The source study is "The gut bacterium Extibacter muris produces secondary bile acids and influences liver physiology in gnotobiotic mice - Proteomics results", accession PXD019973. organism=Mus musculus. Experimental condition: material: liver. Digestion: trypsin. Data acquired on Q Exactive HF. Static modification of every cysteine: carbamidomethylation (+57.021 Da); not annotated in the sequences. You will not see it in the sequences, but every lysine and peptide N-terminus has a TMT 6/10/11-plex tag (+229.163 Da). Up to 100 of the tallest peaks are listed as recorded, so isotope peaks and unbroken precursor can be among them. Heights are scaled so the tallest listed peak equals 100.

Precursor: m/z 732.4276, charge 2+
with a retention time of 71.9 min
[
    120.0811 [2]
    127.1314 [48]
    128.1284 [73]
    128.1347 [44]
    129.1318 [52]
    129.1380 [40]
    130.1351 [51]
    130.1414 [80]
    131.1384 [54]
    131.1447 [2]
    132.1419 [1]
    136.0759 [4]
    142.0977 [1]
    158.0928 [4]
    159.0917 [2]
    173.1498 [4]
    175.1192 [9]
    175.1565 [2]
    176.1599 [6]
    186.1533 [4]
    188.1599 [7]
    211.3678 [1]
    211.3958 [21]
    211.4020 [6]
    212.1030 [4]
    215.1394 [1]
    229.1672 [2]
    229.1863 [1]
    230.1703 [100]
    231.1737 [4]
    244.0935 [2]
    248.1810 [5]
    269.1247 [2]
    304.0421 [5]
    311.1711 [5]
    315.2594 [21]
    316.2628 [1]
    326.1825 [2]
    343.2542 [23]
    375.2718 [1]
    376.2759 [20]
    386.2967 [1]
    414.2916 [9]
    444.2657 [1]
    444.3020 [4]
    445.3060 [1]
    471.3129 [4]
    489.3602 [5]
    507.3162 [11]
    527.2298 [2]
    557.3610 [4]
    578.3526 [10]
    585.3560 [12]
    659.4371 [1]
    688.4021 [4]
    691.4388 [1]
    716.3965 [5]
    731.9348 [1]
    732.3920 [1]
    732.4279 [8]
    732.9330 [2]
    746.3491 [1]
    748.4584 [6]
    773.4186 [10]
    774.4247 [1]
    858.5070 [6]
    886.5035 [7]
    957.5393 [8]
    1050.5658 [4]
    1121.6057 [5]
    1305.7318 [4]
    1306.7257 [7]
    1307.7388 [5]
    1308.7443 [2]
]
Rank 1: IAGNMGLAMK (99%)
Mods: only the fixed ones
Molecular formula: C58[13C]8H116N14[15N]2O16S2
Cleavages seen: 9 of 9
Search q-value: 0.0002
Protein: Sterol carrier protein 2 (Scp2, P32020)
Location: 525-534
Protein's organism: Mus musculus
Observed mass: 1462.841 Da
Labelled peaks:
ion	m/z
reporter	127.1314
reporter	128.1284
reporter	128.1347
reporter	129.1318
reporter	129.1380
reporter	130.1351
reporter	130.1414
reporter	131.1384
reporter	131.1447
reporter isotope	132.1419
tag ion	230.1703
tag ion isotope	231.1737
a1	315.2594
a1 isotope	316.2628
b1	343.2542
y1	376.2759
a2	386.2967
b2	414.2916
b3	471.3129
y2	507.3162
a4	557.3610
y3	578.3526
b4	585.3560
a5	688.4021
y4	691.4388
b5	716.3965
prec^2	732.4279
prec^2 isotope	732.9330
y5	748.4584
b6	773.4186
b6 isotope	774.4247
a7	858.5070
b7	886.5035
b8	957.5393
y8	1050.5658
y9	1121.6057